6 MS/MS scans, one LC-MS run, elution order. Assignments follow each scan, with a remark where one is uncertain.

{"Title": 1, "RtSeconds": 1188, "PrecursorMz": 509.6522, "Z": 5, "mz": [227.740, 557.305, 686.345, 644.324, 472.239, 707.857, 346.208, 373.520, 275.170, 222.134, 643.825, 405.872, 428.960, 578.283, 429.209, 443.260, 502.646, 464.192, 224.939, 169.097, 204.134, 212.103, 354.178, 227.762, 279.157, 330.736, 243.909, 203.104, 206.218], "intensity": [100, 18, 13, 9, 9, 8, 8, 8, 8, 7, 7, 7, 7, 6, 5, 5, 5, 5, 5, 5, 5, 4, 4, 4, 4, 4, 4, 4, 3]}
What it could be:
* TEGHEEKPLPPAQSQTQEGGPAAGK (prob. 0.90)
Molecular formula: C107H170N32O40
Precursor mass error: -0.2 ppm
Precursor neutral mass: 2543.225 Da
Residues whose order the peaks leave open: T1-P10, S14-Q17, G24-K25
Ion assignments:
a2	203.104
y2	204.134
GGP internal	212.103
y5^2	222.134
y3	275.170
y7^2	279.157
y4	346.208
b10^3	373.520
b11^3	405.872
y5	443.260
b13^3	472.239
y7	557.305
b12^2	643.825
b12^2 isotope	644.324
y8	686.345
b13^2	707.857

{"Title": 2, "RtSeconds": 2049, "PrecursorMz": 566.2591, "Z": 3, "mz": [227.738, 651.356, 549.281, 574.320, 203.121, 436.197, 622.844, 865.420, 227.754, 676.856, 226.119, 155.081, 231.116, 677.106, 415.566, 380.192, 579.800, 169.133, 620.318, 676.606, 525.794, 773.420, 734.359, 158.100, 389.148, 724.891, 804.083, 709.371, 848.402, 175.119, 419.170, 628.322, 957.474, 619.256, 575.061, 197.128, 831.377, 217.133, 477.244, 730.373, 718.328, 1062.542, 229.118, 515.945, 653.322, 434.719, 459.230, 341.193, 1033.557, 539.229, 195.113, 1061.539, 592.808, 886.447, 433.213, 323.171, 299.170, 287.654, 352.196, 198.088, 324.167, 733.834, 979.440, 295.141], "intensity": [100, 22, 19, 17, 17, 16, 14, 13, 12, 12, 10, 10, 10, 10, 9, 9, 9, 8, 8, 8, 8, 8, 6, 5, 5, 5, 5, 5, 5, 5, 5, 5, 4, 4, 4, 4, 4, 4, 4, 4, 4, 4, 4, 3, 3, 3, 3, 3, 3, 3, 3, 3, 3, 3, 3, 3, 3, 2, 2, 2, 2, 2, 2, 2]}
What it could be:
* MVVEC(+57.02)VMNNAIC(+57.02)TR (prob. 0.99)
Molecular formula: C67H117N21O22S4
Precursor mass error: -0.6 ppm
Precursor neutral mass: 1695.755 Da
Residues whose order the peaks leave open: M1-V2, V3-E4, C12-T13
Ion assignments:
y1	175.119
a2	203.121
b2	231.116
NAI internal	299.170
VEC(+57.02) internal	389.148
y3-NH3	419.170
y3	436.197
b4	459.230
y4	549.281
b5	619.256
y5	620.318
b6	718.328
y12^2	733.834
y6	734.359
y7-NH3	831.377
y7	848.402
y8	979.440

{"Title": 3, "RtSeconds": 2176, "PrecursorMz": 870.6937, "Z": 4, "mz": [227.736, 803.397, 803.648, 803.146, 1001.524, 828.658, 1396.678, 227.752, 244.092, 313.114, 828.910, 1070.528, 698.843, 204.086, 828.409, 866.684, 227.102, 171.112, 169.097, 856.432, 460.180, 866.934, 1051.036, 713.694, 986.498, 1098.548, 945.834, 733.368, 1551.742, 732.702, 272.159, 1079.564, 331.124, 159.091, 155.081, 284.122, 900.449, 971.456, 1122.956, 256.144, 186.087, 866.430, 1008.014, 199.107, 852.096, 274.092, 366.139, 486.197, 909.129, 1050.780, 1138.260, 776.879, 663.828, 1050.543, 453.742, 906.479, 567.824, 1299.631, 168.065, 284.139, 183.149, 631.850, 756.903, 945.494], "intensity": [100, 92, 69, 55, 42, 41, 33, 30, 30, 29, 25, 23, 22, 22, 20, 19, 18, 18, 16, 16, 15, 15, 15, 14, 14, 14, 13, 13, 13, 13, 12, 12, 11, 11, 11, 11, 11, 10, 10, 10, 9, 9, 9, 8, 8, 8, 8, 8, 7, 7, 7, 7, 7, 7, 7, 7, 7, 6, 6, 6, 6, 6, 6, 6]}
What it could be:
* DQSFPAPAPTPLKDPGPVIPEPEKDGAPMVPER (prob. 0.90)
Molecular formula: C156H243N39O49S
Precursor mass error: +0.4 ppm
Precursor neutral mass: 3478.746 Da
Residues whose order the peaks leave open: D1-Q2, P5-A6, P7-D14, P15-I19, P20-K24, G26-R33
Ion assignments:
b2	244.092
b3-H2O	313.114
b3	331.124
b4-H2O	460.180
b14^2	733.368
y8	856.432
prec-NH3^4	866.430
prec-NH3^4 isotope	866.684
prec-NH3^4 2nd isotope	866.934
y27^3	945.494
y27^3 isotope	945.834
y9	971.456
y29^3	1001.524
y19^2	1008.014
y30^3	1050.543
y31^3	1079.564
y14	1551.742

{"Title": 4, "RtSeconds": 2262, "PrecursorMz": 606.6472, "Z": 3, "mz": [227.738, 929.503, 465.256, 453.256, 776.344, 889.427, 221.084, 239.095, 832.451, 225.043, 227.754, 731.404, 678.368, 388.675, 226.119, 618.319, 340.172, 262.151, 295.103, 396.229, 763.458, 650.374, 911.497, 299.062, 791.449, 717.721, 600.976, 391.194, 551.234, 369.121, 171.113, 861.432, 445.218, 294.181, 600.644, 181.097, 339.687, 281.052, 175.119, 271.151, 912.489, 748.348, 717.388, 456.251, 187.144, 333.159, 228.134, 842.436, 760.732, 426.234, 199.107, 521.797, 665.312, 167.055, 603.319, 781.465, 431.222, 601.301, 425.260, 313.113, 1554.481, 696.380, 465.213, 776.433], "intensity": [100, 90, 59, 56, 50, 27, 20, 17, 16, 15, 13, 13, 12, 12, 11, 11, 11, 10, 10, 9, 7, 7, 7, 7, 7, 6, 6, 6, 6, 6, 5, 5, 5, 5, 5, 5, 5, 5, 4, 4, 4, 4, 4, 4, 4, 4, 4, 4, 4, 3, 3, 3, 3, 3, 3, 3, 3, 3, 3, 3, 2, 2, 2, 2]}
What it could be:
* NRC(+57.02)LTMLSDIQPLEK (prob. 0.55)
* another sequence or form (prob. 0.45)
Precursor neutral mass: 1816.920 Da
Ion assignments:
b2	271.151
b6^2	388.675
b7^2	445.218
y8-H2O^2	456.251
y8^2	465.256
y9^2	521.797
prec-H2O^3	600.644
prec-NH3^3	600.976
b6	776.344
a7	861.432
b7	889.427
y8-H2O	911.497
y8	929.503

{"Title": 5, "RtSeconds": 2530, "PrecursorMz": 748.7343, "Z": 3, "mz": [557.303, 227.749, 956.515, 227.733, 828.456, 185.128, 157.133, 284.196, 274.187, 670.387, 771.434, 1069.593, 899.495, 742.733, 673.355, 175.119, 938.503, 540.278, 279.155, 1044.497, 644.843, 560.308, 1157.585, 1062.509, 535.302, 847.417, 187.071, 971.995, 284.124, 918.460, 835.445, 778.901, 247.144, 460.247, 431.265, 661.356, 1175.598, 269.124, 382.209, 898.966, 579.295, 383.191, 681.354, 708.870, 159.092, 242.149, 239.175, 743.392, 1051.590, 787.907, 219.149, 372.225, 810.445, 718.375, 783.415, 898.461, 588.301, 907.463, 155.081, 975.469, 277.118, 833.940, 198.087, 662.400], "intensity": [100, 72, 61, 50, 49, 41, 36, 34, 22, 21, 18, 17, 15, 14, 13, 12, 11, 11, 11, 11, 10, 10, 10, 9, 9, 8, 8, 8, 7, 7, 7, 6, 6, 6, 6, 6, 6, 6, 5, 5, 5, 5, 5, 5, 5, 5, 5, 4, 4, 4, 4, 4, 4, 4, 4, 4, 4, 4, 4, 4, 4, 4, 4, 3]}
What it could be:
* AIVFETGEAGSILGAGTLPGEVR (prob. 0.99)
Molecular formula: C99H162N26O33
Precursor mass error: +0.6 ppm
Precursor neutral mass: 2243.181 Da
Residues whose order the peaks leave open: A1-I2, G20-E21
Ion assignments:
PG internal	155.081
a2	157.133
y1	175.119
b2	185.128
GE internal	187.071
VF-CO internal	219.149
LGA internal	242.149
VF internal	247.144
y2	274.187
FE internal	277.118
y5^2	279.155
PGE internal	284.124
b3	284.196
PGEV internal	383.191
b4	431.265
y4	460.247
y11^2	535.302
y5-NH3	540.278
y5	557.303
b5	560.308
b6	661.356
y6	670.387
b7	718.375
prec-H2O^3	742.733
y7	771.434
y17-H2O^2	783.415
y8-H2O	810.445
y8	828.456
y18-H2O^2	833.940
b8	847.417
y19-H2O^2	898.461
y19-H2O^2 isotope	898.966
y9	899.495
y19^2	907.463
b9	918.460
y10-H2O	938.503
y10	956.515
y20-H2O^2	971.995
b10	975.469
b11-H2O	1044.497
y11-H2O	1051.590
b11	1062.509
y11	1069.593
b12-H2O	1157.585
b12	1175.598

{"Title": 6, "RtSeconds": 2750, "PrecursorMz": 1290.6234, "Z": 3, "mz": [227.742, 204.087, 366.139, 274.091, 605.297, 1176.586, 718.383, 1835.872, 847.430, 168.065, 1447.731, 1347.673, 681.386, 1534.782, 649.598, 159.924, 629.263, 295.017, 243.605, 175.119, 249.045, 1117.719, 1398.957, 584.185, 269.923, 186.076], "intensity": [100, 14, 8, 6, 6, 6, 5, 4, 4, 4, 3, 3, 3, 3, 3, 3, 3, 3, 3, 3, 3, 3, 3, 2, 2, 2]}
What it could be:
* DPLELLEGGGQGAGGAQADVGSQDLSTGLSELEINTSQR (prob. 0.60)
* another sequence or form (prob. 0.40)
Precursor neutral mass: 3868.848 Da
Ion assignments:
y1	175.119
y5	605.297
b6	681.386
y6	718.383
y7	847.430
y10	1176.586
y13	1447.731
y14	1534.782
b20	1835.872

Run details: For digestion, trypsin was used. Frag. method: HCD.